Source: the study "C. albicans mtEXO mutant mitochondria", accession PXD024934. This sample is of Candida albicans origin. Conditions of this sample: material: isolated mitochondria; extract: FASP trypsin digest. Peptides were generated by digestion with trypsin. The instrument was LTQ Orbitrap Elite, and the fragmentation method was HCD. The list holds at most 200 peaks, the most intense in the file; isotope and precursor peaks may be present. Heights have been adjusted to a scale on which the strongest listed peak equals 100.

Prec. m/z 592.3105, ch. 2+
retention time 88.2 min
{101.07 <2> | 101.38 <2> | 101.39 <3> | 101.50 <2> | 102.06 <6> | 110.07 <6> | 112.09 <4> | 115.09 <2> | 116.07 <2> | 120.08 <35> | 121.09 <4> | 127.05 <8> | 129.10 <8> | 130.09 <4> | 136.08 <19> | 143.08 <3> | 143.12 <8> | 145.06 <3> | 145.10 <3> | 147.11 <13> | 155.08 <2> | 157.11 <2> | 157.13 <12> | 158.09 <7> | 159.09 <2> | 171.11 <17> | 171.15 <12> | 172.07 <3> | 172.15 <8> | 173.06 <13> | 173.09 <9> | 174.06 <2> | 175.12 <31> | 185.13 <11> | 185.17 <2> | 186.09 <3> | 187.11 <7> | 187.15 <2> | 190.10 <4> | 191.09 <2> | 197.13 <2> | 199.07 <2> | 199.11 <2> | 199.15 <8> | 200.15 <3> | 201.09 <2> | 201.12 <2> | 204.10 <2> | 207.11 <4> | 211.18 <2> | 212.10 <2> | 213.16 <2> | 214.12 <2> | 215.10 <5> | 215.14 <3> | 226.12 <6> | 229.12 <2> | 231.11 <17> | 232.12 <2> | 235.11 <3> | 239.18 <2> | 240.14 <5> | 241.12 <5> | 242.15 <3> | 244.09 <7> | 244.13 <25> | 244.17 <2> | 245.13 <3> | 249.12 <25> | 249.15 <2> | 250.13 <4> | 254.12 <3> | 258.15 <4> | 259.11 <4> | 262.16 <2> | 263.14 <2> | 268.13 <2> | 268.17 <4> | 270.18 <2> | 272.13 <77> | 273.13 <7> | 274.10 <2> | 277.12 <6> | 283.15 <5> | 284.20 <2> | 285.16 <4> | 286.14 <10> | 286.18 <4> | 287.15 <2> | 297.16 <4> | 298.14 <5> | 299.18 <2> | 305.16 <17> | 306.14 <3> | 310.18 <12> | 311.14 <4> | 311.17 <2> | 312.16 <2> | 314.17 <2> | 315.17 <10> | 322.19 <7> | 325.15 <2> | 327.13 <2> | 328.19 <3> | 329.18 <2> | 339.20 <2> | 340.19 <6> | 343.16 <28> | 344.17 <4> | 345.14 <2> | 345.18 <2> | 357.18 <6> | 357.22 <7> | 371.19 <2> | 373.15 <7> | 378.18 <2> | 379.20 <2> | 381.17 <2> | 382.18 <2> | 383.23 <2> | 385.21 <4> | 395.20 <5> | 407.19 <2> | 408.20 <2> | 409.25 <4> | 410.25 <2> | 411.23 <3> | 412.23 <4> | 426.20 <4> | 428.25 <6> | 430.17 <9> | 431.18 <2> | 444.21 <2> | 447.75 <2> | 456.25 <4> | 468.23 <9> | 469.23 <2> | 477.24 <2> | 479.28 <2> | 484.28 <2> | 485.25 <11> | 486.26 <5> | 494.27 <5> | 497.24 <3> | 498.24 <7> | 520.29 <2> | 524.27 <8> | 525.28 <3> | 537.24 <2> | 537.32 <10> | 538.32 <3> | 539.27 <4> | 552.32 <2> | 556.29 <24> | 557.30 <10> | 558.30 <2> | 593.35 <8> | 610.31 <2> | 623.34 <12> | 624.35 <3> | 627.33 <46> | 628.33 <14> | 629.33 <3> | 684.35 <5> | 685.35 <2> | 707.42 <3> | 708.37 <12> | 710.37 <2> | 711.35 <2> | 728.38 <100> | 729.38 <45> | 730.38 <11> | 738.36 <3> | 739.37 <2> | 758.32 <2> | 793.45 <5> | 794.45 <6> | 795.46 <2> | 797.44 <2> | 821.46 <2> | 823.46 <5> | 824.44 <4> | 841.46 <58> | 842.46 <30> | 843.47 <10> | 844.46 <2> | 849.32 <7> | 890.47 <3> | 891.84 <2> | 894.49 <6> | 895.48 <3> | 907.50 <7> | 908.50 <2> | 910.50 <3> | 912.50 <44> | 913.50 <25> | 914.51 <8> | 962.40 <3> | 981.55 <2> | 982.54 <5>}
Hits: {"GDVALTAAYFR": "high"}
Modified residues: none; Elemental formula: C54H82N14O16; Calculated monoisotopic mass: 1182.6033 Da; Mass error: +2.6 ppm; Matched intensity: 65%; Bond coverage: 9 of 10; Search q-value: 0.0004; Precursor neutral mass: 1182.606 Da; Residues whose order the peaks leave open: G1-D2
Annotation:
- y6, 728.38
- b3, 272.13
- y7, 841.46
- y5, 627.33
- y6 isotope, 729.38
- y8, 912.50
- imm. F, 120.08
- y1, 175.12
- y7 isotope, 842.46
- b4, 343.16
- y8 isotope, 913.50
- a3, 244.13
- y4, 556.29
- imm. Y, 136.08
- VA internal, 171.11
- y2-NH3, 305.16
- y5 isotope, 628.33
- b2, 173.06
- AL-CO internal, 157.13
- y3, 485.25
- AL internal, 185.13
- y6 2nd isotope, 730.38
- y4 isotope, 557.30
- y7 2nd isotope, 843.47
- a4, 315.17
- DVA internal, 286.14
- TA internal, 173.09
- y3-NH3, 468.23
- VA-CO internal, 143.12
- y8 2nd isotope, 914.51
- b3 isotope, 273.13
- DV-CO internal, 187.11
- y2, 322.19
- ALTA internal, 357.22
- y1-NH3, 158.09
- y8-H2O, 894.49
- a5, 428.25
- YF-CO internal, 283.15
- DV internal, 215.10
- y3 isotope, 486.26
- ALT-H2O internal, 268.17
- ALT internal, 286.18
- b5, 456.25
- AY-CO internal, 207.11
- imm. R-NH3, 112.09
- YF internal, 311.14
- imm. F isotope, 121.09
- y7-H2O++, 412.23
- b4 isotope, 344.17
- y5 2nd isotope, 629.33
- a2, 145.06
- LT internal, 215.14
- AA internal, 143.08
- TA-CO internal, 145.10
- b3-H2O, 254.12
- AY internal, 235.11
- AAY internal, 306.14
- a3 isotope, 245.13
- y3-NH3 isotope, 469.23
- TAAY internal, 407.19
- y5++, 314.17
- y6-NH3, 711.35
- LT-CO internal, 187.15
- y5-NH3, 610.31
- b4-H2O, 325.15
- b2 isotope, 174.06
- AA-CO internal, 115.09
- VAL internal, 284.20
- y4 2nd isotope, 558.30
- y8-H2O++, 447.75
- LT-H2O internal, 197.13
- y1-H2O, 157.11
- DVA internal isotope, 287.15
- AYF internal, 382.18
- TA-H2O internal, 155.08
- y6-H2O, 710.37